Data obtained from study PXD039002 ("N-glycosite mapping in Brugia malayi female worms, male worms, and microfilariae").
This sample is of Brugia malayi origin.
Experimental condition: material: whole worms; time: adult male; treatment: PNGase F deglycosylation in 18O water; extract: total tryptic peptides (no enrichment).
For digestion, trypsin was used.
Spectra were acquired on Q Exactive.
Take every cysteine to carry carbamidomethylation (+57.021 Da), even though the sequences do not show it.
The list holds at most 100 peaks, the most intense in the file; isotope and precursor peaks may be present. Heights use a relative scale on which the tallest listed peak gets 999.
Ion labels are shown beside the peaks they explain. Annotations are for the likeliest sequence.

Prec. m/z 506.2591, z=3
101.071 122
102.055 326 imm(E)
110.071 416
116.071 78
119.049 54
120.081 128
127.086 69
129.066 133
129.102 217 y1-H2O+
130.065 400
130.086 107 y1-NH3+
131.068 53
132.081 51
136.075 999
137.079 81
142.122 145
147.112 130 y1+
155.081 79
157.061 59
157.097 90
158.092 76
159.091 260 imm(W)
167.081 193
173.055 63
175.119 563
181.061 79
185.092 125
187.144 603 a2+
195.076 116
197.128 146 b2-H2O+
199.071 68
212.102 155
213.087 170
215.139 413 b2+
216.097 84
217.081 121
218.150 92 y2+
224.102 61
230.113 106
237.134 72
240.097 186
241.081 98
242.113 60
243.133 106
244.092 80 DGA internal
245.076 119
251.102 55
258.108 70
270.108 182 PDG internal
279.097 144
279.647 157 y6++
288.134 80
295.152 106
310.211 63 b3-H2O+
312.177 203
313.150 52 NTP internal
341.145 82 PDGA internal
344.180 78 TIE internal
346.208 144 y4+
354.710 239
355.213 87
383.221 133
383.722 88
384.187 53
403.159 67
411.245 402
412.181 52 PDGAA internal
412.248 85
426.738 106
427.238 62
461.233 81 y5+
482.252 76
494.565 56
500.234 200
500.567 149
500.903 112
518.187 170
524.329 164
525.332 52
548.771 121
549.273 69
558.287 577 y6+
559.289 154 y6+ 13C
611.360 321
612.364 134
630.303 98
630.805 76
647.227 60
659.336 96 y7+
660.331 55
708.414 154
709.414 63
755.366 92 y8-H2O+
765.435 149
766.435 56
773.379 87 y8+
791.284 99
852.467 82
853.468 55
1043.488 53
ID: ITIEWTNTPDGAAK (prob. 99%)
Modified residues: none; Theoretical neutral mass: 1515.7569 Da; Precursor error: -1.0 ppm; Cleavages seen: 8 of 13; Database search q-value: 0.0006; Observed mass: 1515.755 Da
Probably co-isolated: QEYDESGPSIVHR, charge 3, m/z 506.24; its peaks: 175.119 (y1+), 258.108 (b2+), 312.177 (y2+), 411.245 (y3+), 524.329 (y4+), 611.360 (y5+), 708.414 (y6+), 765.435 (y7+), 852.467 (y8+)